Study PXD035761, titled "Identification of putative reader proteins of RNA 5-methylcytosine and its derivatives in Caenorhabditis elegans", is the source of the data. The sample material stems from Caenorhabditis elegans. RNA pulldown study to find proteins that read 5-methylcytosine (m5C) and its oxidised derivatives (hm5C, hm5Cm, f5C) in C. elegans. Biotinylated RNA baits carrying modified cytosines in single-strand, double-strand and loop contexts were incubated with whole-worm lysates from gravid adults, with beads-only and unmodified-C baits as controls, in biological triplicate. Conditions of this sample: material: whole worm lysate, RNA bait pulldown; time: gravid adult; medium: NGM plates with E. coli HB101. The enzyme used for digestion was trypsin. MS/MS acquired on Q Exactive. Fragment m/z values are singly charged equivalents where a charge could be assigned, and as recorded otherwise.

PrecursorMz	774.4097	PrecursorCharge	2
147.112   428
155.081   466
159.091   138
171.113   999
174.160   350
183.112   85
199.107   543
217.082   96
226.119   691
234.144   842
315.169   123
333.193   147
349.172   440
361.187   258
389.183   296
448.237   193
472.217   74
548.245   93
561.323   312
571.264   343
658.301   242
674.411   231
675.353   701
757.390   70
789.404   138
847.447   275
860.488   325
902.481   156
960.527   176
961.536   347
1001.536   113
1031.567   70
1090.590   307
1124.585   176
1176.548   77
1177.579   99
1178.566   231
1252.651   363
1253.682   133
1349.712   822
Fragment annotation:
147.11 y1 +K
234.14 y2 +S
349.17 y3 +D
448.24 y4 +V
561.32 y5 +L
674.41 y6 +I
860.49 y7 +W
961.54 y8 +T
1124.59 y9 +Y
1252.65 y11 +GA
1349.71 y12 +P
675.35 y12^2
199.11 b2 +PT
171.11 a2
155.08 internal PG
226.12 internal PGA
389.18 internal PGAY
159.09 immonium W
Sequences that fit: {"PTPGAYTWILVDSK": "99%"}
Molecular formula: C73H110N16O21
Calculated mass: 1546.8031 Da
Mass error: +1.1 ppm
Backbone bonds with an ion: 11 of 13
Protein match: Candidate secreted effector protein (y62h9a.3, Q9XWT5)
Cleavage: one end was not made by the enzyme